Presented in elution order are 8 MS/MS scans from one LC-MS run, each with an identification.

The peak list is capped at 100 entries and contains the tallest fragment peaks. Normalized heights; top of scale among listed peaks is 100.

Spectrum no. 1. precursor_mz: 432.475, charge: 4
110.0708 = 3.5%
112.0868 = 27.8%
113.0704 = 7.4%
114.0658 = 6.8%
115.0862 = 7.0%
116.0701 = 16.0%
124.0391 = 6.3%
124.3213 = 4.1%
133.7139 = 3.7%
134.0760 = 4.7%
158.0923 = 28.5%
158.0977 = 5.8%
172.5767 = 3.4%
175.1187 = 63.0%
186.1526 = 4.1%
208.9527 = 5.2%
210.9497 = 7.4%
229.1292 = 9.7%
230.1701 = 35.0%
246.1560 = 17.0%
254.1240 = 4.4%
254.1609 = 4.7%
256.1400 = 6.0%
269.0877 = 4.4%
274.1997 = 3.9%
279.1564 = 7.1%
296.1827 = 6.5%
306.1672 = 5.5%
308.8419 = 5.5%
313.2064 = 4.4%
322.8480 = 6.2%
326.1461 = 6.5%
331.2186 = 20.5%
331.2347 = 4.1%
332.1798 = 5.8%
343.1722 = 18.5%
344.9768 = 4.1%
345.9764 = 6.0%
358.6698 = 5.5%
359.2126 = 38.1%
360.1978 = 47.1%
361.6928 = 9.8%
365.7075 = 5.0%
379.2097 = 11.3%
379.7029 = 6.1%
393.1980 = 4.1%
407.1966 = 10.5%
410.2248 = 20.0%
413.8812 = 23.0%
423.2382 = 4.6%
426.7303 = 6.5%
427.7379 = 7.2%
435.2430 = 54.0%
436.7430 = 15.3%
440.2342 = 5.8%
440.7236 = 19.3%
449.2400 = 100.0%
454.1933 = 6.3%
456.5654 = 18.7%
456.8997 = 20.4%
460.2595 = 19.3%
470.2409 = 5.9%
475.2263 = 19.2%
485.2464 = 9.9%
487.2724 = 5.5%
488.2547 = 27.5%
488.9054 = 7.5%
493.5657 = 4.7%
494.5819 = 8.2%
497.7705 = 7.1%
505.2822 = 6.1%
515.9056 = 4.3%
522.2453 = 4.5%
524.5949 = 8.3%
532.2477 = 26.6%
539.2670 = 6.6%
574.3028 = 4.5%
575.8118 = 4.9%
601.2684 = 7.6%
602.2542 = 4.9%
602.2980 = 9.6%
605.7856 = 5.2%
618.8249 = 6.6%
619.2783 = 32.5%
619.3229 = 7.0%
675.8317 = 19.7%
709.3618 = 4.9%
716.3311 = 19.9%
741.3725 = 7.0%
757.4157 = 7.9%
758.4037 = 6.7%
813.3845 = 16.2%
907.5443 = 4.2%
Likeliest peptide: (tmt)-EENRRPPSGDNAR (confidence 0.99)
Monoisotopic mass: 1725.8709 Da
Intensity explained: 64%
Neutral mass: 1725.871 Da
Identified fragments:
- y1, 175.1187
- y2, 246.1560
- y3, 360.1978
- y4, 475.2263
- y5, 532.2477
- y6, 619.2783
- y7, 716.3311
- y7++, 358.6698
- y8, 813.3845
- y8++, 407.1966
- y9++, 485.2464
- y11+++, 413.8812
- y12+++, 456.8997
- b1, 359.2126
- b2, 488.2547
- b3, 602.2980
- b4, 758.4037
- b4++, 379.7029
- b10+++, 456.5654
- b11++, 741.3725
- b11+++, 494.5819
- y1-NH3, 158.0923
- y2-NH3, 229.1292
- y3-NH3, 343.1722
- y6-H2O, 601.2684
- y6-NH3, 602.2542
- b2-H2O, 470.2409
- b5-NH3++, 449.2400
- b6-NH3++, 497.7705
- b10-NH3++, 675.8317
- a1, 331.2186
- a2, 460.2595
- a3, 574.3028
- int(RP), 254.1609
- int(PPSGD), 454.1933
- imm R-NH3, 112.0868
- whole tag, 230.1701

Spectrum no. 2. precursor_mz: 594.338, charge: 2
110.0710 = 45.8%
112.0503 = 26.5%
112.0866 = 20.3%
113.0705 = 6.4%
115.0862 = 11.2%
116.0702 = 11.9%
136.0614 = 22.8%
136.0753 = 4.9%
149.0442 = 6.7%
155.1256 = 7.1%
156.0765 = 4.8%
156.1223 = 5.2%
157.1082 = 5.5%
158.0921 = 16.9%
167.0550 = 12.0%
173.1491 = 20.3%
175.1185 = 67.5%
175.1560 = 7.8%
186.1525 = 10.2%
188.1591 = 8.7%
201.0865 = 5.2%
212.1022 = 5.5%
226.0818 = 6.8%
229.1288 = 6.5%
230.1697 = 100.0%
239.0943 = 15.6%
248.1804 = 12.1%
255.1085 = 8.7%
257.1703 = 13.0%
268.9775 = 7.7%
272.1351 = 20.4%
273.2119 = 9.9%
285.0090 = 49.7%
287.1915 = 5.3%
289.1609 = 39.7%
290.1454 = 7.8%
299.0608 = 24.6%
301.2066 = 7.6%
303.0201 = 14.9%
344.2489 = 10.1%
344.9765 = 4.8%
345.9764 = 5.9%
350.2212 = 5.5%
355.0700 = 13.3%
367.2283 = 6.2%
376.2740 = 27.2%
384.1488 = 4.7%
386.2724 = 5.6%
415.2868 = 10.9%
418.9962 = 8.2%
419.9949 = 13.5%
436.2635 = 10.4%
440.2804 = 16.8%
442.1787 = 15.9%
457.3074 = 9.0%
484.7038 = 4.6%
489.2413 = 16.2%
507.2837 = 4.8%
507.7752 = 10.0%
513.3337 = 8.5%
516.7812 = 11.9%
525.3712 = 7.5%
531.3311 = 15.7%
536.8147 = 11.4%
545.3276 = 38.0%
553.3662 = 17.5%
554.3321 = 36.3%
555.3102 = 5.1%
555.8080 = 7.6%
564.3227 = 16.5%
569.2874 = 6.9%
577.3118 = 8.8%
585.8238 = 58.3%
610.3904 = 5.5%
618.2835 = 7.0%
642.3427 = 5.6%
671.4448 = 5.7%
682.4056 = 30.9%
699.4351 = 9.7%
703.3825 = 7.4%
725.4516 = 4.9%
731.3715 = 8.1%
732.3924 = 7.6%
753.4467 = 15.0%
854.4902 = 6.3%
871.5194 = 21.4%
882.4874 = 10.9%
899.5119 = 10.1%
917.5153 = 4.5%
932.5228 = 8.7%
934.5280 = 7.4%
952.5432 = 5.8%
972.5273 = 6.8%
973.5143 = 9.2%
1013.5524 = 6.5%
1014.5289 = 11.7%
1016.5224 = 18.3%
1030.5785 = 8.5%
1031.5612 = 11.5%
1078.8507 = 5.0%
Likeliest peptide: (tmt)-ARIEAENR (confidence 0.98)
Monoisotopic mass: 1186.6621 Da
Intensity explained: 38%
Neutral mass: 1186.661 Da
Identified fragments:
- y1, 175.1185
- y2, 289.1609
- y4, 489.2413
- y5, 618.2835
- y6, 731.3715
- b1, 301.2066
- b2, 457.3074
- b4, 699.4351
- b4++, 350.2212
- b6, 899.5119
- b7, 1013.5524
- b7++, 507.2837
- y1-H2O, 157.1082
- y1-NH3, 158.0921
- y2-NH3, 272.1351
- b2-NH3, 440.2804
- b3-NH3, 553.3662
- b4-NH3, 682.4056
- b5-NH3, 753.4467
- b6-NH3, 882.4874
- a1, 273.2119
- a6, 871.5194
- precursor-NH3++, 585.8238
- imm R-NH3, 112.0866
- whole tag, 230.1697

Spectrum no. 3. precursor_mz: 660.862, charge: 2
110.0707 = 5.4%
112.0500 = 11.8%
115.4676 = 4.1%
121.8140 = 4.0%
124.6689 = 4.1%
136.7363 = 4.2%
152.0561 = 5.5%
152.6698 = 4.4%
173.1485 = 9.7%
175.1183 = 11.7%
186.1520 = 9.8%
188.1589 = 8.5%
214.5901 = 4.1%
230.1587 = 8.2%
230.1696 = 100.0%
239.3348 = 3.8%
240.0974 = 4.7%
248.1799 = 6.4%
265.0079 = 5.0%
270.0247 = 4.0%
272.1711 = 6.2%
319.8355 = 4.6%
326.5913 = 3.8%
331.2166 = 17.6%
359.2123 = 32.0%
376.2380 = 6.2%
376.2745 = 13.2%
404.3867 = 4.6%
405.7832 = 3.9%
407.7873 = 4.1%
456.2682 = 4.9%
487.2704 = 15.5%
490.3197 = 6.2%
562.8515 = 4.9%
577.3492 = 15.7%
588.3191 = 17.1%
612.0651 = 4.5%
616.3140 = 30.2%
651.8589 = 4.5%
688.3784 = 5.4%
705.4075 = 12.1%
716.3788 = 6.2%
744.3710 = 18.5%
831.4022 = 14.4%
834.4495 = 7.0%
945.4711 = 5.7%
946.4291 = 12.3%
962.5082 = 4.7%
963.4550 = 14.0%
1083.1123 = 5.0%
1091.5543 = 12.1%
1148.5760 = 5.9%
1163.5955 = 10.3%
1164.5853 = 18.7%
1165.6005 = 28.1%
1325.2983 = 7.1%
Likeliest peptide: (tmt)-EQEQSNK(tmt) (confidence 0.98)
Monoisotopic mass: 1319.7087 Da
Intensity explained: 53%
Neutral mass: 1319.709 Da
Identified fragments:
- y1, 376.2745
- y2, 490.3197
- y3, 577.3492
- y4, 705.4075
- y5, 834.4495
- y6, 962.5082
- b1, 359.2123
- b2, 487.2704
- b3, 616.3140
- b4, 744.3710
- b5, 831.4022
- y4-NH3, 688.3784
- a1, 331.2166
- a3, 588.3191
- a4, 716.3788
- precursor-H2O++, 651.8589
- whole tag, 230.1696

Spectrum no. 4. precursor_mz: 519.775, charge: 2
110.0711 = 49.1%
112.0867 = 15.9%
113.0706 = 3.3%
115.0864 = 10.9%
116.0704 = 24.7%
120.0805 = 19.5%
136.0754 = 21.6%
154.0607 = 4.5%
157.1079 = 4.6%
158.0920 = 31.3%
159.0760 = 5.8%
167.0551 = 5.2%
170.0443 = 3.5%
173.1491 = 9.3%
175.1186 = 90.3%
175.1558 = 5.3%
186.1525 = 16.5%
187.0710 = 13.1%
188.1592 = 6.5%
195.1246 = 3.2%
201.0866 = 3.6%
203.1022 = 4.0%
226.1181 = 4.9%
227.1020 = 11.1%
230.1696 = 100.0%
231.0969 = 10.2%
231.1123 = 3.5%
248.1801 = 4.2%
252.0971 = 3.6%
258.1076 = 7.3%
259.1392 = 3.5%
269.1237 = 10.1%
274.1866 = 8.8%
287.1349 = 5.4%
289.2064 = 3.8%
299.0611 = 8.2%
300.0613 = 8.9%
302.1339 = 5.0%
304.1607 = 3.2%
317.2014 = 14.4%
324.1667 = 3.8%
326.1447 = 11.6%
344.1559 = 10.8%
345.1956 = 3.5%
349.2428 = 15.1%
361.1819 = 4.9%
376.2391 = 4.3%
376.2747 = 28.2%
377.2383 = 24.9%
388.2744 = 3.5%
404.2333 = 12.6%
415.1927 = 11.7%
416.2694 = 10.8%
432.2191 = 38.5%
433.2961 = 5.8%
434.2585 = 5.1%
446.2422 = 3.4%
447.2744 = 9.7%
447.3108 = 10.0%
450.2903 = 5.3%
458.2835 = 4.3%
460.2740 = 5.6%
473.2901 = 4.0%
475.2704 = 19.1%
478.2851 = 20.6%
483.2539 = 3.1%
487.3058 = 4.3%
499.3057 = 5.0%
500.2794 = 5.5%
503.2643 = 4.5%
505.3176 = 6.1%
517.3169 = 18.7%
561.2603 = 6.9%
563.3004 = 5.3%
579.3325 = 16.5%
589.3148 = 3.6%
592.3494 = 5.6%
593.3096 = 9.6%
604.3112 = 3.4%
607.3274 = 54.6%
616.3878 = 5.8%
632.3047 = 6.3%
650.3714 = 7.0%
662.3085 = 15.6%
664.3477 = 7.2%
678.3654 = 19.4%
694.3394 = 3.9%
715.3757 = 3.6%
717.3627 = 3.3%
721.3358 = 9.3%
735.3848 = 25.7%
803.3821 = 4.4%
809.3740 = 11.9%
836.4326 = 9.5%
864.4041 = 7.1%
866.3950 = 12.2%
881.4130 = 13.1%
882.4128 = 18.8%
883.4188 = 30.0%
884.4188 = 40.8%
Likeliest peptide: (tmt)-FTEAGER (confidence 0.99)
Monoisotopic mass: 1037.5345 Da
Intensity explained: 45%
Neutral mass: 1037.535 Da
Identified fragments:
- y1, 175.1186
- y2, 304.1607
- y3, 361.1819
- y4, 432.2191
- y5, 561.2603
- y6, 662.3085
- b1, 377.2383
- b2, 478.2851
- b3, 607.3274
- b4, 678.3654
- b5, 735.3848
- y1-H2O, 157.1079
- y1-NH3, 158.0920
- y2-NH3, 287.1349
- y3-NH3, 344.1559
- y4-NH3, 415.1927
- b2-H2O, 460.2740
- b3-H2O, 589.3148
- a1, 349.2428
- a2, 450.2903
- a3, 579.3325
- a4, 650.3714
- int(EAG), 258.1076
- int(TEA), 302.1339
- imm R-NH3, 112.0867
- imm F, 120.0805
- whole tag, 230.1696

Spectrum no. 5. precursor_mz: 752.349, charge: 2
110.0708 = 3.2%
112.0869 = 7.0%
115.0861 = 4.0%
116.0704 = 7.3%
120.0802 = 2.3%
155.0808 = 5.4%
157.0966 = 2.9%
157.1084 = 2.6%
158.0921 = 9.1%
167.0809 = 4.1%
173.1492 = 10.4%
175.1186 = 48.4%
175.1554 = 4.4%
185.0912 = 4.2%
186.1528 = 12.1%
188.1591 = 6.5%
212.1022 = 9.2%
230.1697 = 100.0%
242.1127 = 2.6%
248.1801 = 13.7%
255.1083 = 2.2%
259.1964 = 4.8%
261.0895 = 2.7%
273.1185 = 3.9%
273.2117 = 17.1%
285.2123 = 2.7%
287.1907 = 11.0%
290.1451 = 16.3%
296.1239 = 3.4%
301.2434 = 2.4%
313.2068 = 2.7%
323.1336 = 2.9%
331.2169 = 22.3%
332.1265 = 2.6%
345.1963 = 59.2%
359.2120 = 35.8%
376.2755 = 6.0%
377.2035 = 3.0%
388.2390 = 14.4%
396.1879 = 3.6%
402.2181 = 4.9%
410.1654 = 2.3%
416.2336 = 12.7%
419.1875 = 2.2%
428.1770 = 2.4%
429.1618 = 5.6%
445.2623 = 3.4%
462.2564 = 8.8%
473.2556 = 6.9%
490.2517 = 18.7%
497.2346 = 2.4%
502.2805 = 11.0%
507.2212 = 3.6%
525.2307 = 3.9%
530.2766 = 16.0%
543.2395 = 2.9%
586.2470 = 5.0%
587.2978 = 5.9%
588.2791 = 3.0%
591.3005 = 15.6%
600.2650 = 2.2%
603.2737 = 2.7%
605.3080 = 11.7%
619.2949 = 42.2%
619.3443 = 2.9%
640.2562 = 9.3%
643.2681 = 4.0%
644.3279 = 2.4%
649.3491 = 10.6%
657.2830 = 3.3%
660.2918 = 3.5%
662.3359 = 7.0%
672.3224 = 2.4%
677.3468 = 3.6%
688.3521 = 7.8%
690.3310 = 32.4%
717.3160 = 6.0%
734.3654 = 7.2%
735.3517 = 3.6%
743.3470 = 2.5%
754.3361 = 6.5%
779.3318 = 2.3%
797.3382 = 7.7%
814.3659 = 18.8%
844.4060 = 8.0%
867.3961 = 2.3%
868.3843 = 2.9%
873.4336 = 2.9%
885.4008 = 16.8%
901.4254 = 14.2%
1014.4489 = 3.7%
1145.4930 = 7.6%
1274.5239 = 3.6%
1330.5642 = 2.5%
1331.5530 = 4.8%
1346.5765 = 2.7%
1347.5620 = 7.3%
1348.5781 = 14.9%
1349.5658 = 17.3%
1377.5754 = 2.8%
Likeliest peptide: (tmt)-EMEAPGGPSEDR (confidence 0.99)
Monoisotopic mass: 1502.6874 Da
Intensity explained: 55%
Neutral mass: 1502.683 Da
Identified fragments:
- y1, 175.1186
- y2, 290.1451
- y3, 419.1875
- y5, 603.2737
- y6, 660.2918
- y7, 717.3160
- y8, 814.3659
- y9, 885.4008
- y10, 1014.4489
- y11, 1145.4930
- b1, 359.2120
- b2, 490.2517
- b3, 619.2949
- b4, 690.3310
- b6, 844.4060
- b7, 901.4254
- y1-H2O, 157.1084
- y1-NH3, 158.0921
- y2-NH3, 273.1185
- y5-NH3, 586.2470
- y6-NH3, 643.2681
- y8-NH3, 797.3382
- y9-H2O, 867.3961
- y9-NH3, 868.3843
- b4-H2O, 672.3224
- a1, 331.2169
- a2, 462.2564
- a3, 591.3005
- a4, 662.3359
- a7, 873.4336
- precursor-H2O++, 743.3470
- int(PGG), 212.1022
- int(GPS), 242.1127
- int(MEA), 332.1265
- int(PGGPS), 396.1879
- int(PSED), 429.1618
- int(PGGPSE), 525.2307
- imm R-NH3, 112.0869
- whole tag, 230.1697

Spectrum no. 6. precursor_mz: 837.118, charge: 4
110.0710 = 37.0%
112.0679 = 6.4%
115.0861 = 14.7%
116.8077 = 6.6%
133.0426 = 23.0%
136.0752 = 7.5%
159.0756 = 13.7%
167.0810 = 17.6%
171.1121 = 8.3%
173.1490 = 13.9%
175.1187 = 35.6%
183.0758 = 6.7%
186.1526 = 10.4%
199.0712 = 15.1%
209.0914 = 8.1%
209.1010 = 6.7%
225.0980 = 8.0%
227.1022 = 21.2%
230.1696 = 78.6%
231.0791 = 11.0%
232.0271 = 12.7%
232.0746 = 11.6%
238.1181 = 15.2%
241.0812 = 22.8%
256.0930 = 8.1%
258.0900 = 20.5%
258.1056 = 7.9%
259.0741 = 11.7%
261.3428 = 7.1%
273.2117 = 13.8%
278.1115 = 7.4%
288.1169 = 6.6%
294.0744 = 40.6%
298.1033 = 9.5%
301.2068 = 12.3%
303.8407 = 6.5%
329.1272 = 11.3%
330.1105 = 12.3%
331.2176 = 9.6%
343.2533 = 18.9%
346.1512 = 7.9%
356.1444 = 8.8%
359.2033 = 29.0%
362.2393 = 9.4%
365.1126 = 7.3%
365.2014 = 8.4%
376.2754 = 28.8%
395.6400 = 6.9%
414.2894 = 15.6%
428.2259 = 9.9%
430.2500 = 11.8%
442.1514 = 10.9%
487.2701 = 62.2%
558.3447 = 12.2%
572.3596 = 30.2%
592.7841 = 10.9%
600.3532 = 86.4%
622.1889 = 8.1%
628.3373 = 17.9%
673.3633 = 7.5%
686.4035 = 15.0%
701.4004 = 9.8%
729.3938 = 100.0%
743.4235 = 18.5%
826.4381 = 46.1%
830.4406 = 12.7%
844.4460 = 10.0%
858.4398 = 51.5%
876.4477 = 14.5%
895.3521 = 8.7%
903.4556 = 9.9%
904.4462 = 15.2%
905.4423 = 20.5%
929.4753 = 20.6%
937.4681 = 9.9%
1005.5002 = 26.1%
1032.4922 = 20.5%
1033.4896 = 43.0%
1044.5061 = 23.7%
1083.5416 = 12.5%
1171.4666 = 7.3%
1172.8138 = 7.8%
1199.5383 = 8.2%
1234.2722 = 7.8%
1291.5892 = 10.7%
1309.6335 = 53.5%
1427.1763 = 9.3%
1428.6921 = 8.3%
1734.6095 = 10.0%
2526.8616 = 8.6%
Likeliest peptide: (tmt)-AEGLEEADTGASGC(cam)HSHPEEQPTSIS(ph)PSR (confidence 0.95)
Monoisotopic mass: 3344.4455 Da
Intensity explained: 50%
Neutral mass: 3344.443 Da
Identified fragments:
- y1, 175.1187
- y3, 359.2033
- b1, 301.2068
- b2, 430.2500
- b3, 487.2701
- b4, 600.3532
- b5, 729.3938
- b6, 858.4398
- b7, 929.4753
- b8, 1044.5061
- y4-H3PO4, 428.2259
- y6-H3PO4, 628.3373
- y7-H3PO4++, 365.2014
- y8-H3PO4, 826.4381
- y10-H3PO4, 1083.5416
- y12-H3PO4, 1309.6335
- a1, 273.2117
- a4, 572.3596
- a5, 701.4004
- a6, 830.4406
- int(ADT), 288.1169
- int(PEE), 356.1444
- int(SGC(cam)H), 442.1514
- imm H, 110.0710
- imm C(cam), 133.0426
- whole tag, 230.1696

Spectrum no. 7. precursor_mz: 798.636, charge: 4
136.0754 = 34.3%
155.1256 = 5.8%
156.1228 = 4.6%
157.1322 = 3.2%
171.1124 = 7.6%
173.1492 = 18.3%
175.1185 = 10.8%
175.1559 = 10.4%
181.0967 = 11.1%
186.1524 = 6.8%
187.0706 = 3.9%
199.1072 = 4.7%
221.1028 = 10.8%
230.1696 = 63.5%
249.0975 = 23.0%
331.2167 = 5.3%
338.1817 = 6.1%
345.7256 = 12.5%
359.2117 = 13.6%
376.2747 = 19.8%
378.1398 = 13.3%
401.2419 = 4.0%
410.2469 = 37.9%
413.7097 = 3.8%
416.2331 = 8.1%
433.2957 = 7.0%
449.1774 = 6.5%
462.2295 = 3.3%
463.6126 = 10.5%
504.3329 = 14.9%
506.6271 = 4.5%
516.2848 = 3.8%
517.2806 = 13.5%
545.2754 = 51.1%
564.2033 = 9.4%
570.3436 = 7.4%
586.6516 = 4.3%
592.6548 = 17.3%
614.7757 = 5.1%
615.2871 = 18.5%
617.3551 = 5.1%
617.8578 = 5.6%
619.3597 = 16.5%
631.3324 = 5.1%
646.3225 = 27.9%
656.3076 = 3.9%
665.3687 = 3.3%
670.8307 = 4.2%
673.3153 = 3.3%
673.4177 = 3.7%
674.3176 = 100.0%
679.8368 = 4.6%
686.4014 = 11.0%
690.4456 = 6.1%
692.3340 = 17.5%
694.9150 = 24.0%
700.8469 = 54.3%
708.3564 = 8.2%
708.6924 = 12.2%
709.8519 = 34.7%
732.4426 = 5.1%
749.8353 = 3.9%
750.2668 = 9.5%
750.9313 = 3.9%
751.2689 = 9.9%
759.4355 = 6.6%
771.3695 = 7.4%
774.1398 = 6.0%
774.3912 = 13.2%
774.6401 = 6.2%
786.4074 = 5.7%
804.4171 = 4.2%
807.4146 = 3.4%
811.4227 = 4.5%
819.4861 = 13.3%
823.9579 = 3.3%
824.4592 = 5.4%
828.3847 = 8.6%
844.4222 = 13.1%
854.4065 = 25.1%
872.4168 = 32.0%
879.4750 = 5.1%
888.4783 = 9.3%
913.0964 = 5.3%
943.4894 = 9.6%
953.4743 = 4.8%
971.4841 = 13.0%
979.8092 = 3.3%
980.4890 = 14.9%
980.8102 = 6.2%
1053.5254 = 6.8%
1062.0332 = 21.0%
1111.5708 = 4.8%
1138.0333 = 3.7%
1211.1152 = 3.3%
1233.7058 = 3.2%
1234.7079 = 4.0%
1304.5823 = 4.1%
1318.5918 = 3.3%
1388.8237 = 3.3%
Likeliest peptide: (tmt)-EGEEPTVYS(ph)DEEEPK(tmt)DESARK(tmt) (confidence 0.99)
Monoisotopic mass: 3190.5163 Da
Intensity explained: 60%
Neutral mass: 3190.515 Da
Identified fragments:
- y1, 376.2747
- y4, 690.4456
- y4++, 345.7256
- y5, 819.4861
- y5++, 410.2469
- y8, 1388.8237
- y8++, 694.9150
- y8+++, 463.6126
- y9++, 759.4355
- y9+++, 506.6271
- y10++, 823.9579
- y11++, 888.4783
- y11+++, 592.6548
- b1, 359.2117
- b2, 416.2331
- b3, 545.2754
- b4, 674.3176
- b5, 771.3695
- b6, 872.4168
- b7, 971.4841
- y4-NH3, 673.4177
- y5-H2O++, 401.2419
- y8-NH3++, 686.4014
- y11-H2O++, 879.4750
- y14-H3PO4++, 1062.0332
- y15-H3PO4++, 1111.5708
- b4-H2O, 656.3076
- b6-H2O, 854.4065
- b7-H2O, 953.4743
- b10-H3PO4, 1318.5918
- b16-H3PO4++, 1138.0333
- a1, 331.2167
- a3, 517.2806
- a4, 646.3225
- a6, 844.4222
- a7, 943.4894
- precursor-H3PO4++++, 774.1398
- int(PT-CO), 171.1124
- int(PT-H2O), 181.0967
- int(GE), 187.0706
- int(PT), 199.1072
- int(PK(tmt)D), 570.3436
- imm Y, 136.0754
- whole tag, 230.1696
- precursor-H3PO4++++ isotope, 774.3912
- precursor-H3PO4++++ 2nd isotope, 774.6401
- y10++ isotope, 824.4592

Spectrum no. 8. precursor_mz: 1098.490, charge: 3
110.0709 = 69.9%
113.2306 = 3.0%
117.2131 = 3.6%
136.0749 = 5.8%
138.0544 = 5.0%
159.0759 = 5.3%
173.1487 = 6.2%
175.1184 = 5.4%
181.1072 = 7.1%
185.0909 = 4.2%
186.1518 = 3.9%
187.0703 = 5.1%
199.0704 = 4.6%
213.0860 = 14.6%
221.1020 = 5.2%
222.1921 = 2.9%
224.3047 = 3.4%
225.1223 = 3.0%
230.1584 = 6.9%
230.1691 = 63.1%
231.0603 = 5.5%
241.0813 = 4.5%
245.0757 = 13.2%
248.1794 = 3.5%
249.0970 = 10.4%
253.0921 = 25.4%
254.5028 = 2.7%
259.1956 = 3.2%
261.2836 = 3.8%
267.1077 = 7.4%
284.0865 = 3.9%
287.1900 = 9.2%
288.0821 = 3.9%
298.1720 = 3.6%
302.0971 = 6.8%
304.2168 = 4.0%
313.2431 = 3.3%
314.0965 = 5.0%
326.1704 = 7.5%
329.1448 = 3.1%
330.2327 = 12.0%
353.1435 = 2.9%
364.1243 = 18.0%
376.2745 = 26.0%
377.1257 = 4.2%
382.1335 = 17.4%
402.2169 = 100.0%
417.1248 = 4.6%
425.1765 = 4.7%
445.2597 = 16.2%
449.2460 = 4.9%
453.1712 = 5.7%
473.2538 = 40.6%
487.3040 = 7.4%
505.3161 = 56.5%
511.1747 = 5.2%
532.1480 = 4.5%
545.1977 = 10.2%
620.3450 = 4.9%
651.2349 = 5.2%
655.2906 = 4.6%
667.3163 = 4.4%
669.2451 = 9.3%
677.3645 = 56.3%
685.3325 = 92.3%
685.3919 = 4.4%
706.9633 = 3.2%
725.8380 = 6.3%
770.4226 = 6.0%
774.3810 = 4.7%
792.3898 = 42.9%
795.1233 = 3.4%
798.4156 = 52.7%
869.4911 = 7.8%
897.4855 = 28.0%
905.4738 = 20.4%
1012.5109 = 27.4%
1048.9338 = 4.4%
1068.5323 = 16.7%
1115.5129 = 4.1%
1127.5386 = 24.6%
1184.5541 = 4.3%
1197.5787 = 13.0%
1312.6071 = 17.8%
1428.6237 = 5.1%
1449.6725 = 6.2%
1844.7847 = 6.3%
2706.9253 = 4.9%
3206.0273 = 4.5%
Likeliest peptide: (tmt)-GDAPDLVDDGEDESAEHDEYIDGDEK(tmt) (confidence 0.99)
Monoisotopic mass: 3292.4421 Da
Intensity explained: 86%
Neutral mass: 3292.448 Da
Identified fragments:
- y1, 376.2745
- y2, 505.3161
- y3, 620.3450
- y4, 677.3645
- y5, 792.3898
- y6, 905.4738
- y7, 1068.5323
- y8, 1197.5787
- y9, 1312.6071
- y10, 1449.6725
- b1, 287.1900
- b2, 402.2169
- b3, 473.2538
- b5, 685.3325
- b6, 798.4156
- b7, 897.4855
- b8, 1012.5109
- b9, 1127.5386
- b10, 1184.5541
- b12, 1428.6237
- b16, 1844.7847
- b18++, 1048.9338
- y2-H2O, 487.3040
- y5-H2O, 774.3810
- b5-H2O, 667.3163
- a1, 259.1956
- a3, 445.2597
- a6, 770.4226
- a7, 869.4911
- int(SA), 159.0759
- int(PD-CO), 185.0909
- int(DA), 187.0703
- int(PD), 213.0860
- int(DD), 231.0603
- int(ED), 245.0757
- int(EH-H2O), 249.0970
- int(HD), 253.0921
- int(EH), 267.1077
- int(DGE-H2O), 284.0865
- int(DDG), 288.0821
- int(DGE), 302.0971
- int(PDL), 326.1704
- int(EHD-H2O), 364.1243
- int(EHD), 382.1335
- int(DDGE), 417.1248
- int(SAEH), 425.1765
- int(AEHD), 453.1712
- int(EHDE), 511.1747
- int(HDEY), 545.1977
- int(PDLVDD), 655.2906
- imm H, 110.0709
- imm Y, 136.0749
- whole tag, 230.1691

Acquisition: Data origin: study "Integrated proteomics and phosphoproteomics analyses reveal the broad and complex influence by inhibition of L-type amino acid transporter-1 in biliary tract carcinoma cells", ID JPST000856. The sample was obtained from Homo sapiens. Sample details: strain: HuCCT1; material: biliary tract cancer cells; extract: whole proteome. Proteolytic enzyme: trypsin. Tandem mass spectra were obtained on Q Exactive.